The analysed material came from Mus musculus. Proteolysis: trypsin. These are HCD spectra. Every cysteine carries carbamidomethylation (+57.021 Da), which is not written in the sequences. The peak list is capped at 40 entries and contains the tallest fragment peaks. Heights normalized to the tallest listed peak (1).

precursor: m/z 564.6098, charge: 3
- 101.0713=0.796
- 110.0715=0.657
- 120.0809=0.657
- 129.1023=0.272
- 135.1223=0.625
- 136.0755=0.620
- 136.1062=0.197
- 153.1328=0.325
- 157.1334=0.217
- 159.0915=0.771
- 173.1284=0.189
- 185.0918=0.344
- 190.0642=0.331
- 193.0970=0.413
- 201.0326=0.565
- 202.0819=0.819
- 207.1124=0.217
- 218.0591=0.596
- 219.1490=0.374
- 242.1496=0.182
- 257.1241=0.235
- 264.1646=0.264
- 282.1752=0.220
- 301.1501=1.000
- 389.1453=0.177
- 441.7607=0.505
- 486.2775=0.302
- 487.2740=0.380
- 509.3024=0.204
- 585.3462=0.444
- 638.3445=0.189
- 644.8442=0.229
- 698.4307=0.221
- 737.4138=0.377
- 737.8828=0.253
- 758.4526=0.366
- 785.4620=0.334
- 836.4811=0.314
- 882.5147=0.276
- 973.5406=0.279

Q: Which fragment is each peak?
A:
101.07 → Imm-Q
110.07 → Imm-H
135.12 → y1-H2O
136.11 → y1-NH3
153.13 → y1
159.09 → Imm-W
190.06 → a2
218.06 → b2
264.16 → y2-H2O
282.18 → y2
389.15 → internal WDS
487.27 → y8(2+)
509.30 → y4
638.34 → y5
644.84 → y11(2+)
737.41 → y6
737.88 → y12(2+)
836.48 → y7
973.54 → y8

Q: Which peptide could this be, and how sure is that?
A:
1) GCWDSIHVVEVQEK[+6.0201] [99%]

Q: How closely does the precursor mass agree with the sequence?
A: The theoretical m/z is 564.6100, which gives an error of -0.3 ppm.